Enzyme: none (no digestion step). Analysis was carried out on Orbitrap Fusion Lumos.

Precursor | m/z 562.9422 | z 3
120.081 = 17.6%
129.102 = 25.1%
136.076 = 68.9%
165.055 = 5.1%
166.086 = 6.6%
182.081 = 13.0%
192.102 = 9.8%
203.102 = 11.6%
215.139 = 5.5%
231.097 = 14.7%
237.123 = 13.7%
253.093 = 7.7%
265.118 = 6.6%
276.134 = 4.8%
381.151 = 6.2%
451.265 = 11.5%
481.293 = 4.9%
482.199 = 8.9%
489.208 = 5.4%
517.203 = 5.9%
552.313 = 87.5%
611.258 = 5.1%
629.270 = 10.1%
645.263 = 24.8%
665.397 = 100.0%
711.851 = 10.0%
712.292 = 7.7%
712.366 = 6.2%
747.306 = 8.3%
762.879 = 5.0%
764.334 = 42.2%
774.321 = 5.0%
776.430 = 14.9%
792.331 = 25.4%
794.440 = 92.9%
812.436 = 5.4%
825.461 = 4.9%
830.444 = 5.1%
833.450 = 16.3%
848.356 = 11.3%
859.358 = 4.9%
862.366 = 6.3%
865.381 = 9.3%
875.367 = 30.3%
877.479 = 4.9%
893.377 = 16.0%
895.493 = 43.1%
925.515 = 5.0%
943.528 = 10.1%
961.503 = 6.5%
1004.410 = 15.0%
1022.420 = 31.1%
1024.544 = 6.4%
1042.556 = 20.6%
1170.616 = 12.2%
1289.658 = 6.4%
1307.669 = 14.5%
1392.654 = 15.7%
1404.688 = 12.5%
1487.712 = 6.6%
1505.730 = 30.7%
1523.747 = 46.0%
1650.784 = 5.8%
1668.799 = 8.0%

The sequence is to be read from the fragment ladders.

A precursor at m/z 562.9422 with charge 3+ means a neutral mass of 1685.805 Da.

The y-ion series, read from the C-terminus, with a start of 19.018 (water plus a proton):
y1 182.081: +163.063 = Y
y3 451.265: +269.184 = a gap, perhaps L/I + R
y4 552.313: +101.048 = T
y5 665.397: +113.084 = L/I
y6 794.440: +129.043 = E
y7 895.493: +101.053 = T
y8 1042.556: +147.063 = F
y9 1170.616: +128.060 = Q
y10 1307.669: +137.053 = H
y12 1523.747: +216.078 = a gap, perhaps C + L/I, or D + T, or E + S
Last y ion to whole peptide (MH+): 163.07 = Y

Stepping through the b ions from the N-terminus, beginning from a proton (1.007):
b2 265.118: +264.111 = a gap, perhaps T + Y
b4 517.203: +252.085 = a gap, perhaps D + H
b5 645.263: +128.060 = Q
b6 792.331: +147.068 = F
b7 893.377: +101.046 = T
b8 1022.420: +129.043 = E
b(n) 1392.654: +370.234 = unidentified residues
b(n) 1505.730: +113.076 = L/I
Mass difference, last b ion to MH+ minus H2O: 163.07 = Y

Between the cleavages of b 265.118 and y 1523.747, by the precursor mass: 101.05 = T
Between the cleavages of b 265.118 and y 1307.669, by the precursor mass: 115.03 = D
Between the cleavages of b 1392.654 and y 451.265, by the precursor mass: 156.10 = R

So the match is YTDHQFTELTRLY, and its mass works out to 1685.805 Da. The masses do not tell L from I, so that choice is not read from the ladders.

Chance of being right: 99%
Fragment matches:
- immonium F, 120.081
- immonium Y, 136.076
- y1, 182.081
- internal-TE-CO, 203.102
- internal-LT, 215.139
- internal-TE, 231.097
- a2, 237.123
- internal-DH, 253.093
- b2, 265.118
- internal-QF, 276.134
- internal-DHQ, 381.151
- y3, 451.265
- internal-TDHQ, 482.199
- a4, 489.208
- b4, 517.203
- y4, 552.313
- b5, 645.263
- y5, 665.397
- y11²⁺, 711.851
- a6, 764.334
- b6-H2O, 774.321
- y6-H2O, 776.430
- b6, 792.331
- y6, 794.440
- a7, 865.381
- b7-H2O, 875.367
- y7-H2O, 877.479
- b7, 893.377
- y7, 895.493
- b8-H2O, 1004.410
- b8, 1022.420
- y8-H2O, 1024.544
- y8, 1042.556
- y9, 1170.616
- y10-H2O, 1289.658
- y10, 1307.669
- b11, 1392.654
- y11-H2O, 1404.688
- b12, 1505.730
- y12, 1523.747